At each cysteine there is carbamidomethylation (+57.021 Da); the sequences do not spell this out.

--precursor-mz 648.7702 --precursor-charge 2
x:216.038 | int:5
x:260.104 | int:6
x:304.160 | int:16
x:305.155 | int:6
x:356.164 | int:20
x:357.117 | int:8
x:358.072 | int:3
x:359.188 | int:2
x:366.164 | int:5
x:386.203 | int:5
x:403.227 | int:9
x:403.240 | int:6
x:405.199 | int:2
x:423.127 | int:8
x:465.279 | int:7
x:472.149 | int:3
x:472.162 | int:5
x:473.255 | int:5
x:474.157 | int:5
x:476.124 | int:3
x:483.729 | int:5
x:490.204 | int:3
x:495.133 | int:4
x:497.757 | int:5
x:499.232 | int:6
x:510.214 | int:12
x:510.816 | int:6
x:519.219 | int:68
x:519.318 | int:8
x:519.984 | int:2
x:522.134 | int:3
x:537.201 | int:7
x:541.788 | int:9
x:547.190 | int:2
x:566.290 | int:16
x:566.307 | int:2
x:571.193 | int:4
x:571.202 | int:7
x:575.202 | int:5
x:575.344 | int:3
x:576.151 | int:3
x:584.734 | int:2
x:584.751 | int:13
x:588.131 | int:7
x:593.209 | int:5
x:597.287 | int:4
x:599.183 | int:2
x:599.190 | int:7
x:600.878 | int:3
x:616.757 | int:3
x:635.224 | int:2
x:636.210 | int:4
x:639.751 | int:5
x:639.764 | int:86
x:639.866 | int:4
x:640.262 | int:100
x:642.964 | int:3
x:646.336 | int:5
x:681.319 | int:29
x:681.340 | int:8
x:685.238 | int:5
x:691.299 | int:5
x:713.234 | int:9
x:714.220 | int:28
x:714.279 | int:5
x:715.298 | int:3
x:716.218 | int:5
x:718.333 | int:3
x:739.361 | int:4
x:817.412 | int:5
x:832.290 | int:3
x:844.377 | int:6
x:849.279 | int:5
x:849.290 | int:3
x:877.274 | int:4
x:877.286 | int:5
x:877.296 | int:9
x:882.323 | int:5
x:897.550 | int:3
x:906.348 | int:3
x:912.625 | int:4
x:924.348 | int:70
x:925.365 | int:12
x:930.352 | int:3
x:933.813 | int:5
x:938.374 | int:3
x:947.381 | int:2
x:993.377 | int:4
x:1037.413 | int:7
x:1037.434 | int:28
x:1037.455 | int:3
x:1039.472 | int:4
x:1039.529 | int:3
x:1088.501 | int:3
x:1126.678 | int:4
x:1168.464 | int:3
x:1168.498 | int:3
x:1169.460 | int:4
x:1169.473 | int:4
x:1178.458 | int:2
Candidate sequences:
1. QMLY(+79.97)DYVER (prob. 99%)
PTMs: phosphorylation on Y4
Theoretical neutral mass: 1295.5257 Da
Share of listed intensity explained: 61%
Backbone bonds with an ion: 7 of 8
From protein: DNA polymerase delta subunit 3 (POLD3, Q15054)
Protein positions: 39-47
Taxon: Homo sapiens
Residues whose order the peaks leave open: E8-R9
Fragment matches: {"260.104": "b2", "304.160": "y2", "356.164": "b3-NH3", "357.117": "int(LY(+79.97))", "386.203": "y3-NH3", "403.227": "y3", "472.149": "int(LY(+79.97)D)", "510.214": "y7-H2O²⁺", "519.219": "y7²⁺", "566.290": "y4", "584.734": "y8²⁺", "599.190": "b4-NH3", "639.764": "precursor-H2O²⁺", "640.262": "precursor-NH3²⁺", "681.319": "y5", "713.234": "b5-H2O", "714.220": "b5-NH3", "877.286": "b6-NH3", "906.348": "y6-H2O", "924.348": "y6", "993.377": "b7", "1037.434": "y7", "1168.464": "y8"}

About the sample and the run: Sample: Homo sapiens. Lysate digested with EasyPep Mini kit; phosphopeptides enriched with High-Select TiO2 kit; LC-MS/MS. Sample details: strain: HEK293T; material: cell lysate; extract: TiO2 phosphopeptide enrichment. The peptides result from digestion with trypsin.